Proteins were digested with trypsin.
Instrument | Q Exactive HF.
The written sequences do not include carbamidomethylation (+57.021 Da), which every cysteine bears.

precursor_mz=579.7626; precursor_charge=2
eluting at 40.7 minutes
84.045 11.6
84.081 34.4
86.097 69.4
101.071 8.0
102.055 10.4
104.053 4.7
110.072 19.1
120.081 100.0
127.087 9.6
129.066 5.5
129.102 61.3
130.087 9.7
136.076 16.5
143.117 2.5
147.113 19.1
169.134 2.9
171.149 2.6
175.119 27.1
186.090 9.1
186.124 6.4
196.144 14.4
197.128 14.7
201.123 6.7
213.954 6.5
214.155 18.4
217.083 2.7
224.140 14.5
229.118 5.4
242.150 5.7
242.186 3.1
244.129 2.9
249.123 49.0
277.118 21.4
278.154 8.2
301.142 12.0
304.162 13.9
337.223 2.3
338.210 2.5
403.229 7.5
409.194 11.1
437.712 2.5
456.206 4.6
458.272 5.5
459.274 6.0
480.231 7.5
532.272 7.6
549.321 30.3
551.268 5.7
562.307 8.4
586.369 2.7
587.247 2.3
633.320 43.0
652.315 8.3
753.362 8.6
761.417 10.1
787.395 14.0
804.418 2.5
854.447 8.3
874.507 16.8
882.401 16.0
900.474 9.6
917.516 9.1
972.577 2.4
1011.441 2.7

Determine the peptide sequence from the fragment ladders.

The neutral mass of the precursor (m/z 579.7626, 2+) is 1157.511 Da.

y series, read from the C-terminus, beginning at water plus a proton (19.018):
y1 147.113: +128.095 = K
y2 278.154: +131.041 = M
y3 409.194: +131.040 = M
y4 480.231: +71.037 = A
y5 551.268: +71.037 = A
y6 652.315: +101.047 = T
y7 753.362: +101.047 = T
y8 882.401: +129.039 = E
y9 1011.441: +129.040 = E
Delta mass, final y ion to intact peptide (MH+): 147.08 = F

The matched peptide reads FEETTAAMMK and has a calculated mass of 1157.510 Da.

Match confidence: secure, 99%
Ion assignments: 120.081: imm(F); 129.102: y1-H2O; 249.123: a2; 84.081: imm(K-NH3); 277.118: b2; 147.113: y1; 882.401: y8; 84.045: imm(E-H2O); 409.194: y3; 102.055: imm(E); 130.087: y1-NH3; 753.362: y7; 652.315: y6; 278.154: y2; 480.231: y4; 551.268: y5; 104.053: imm(M); 244.129: internal TAA; 1011.441: y9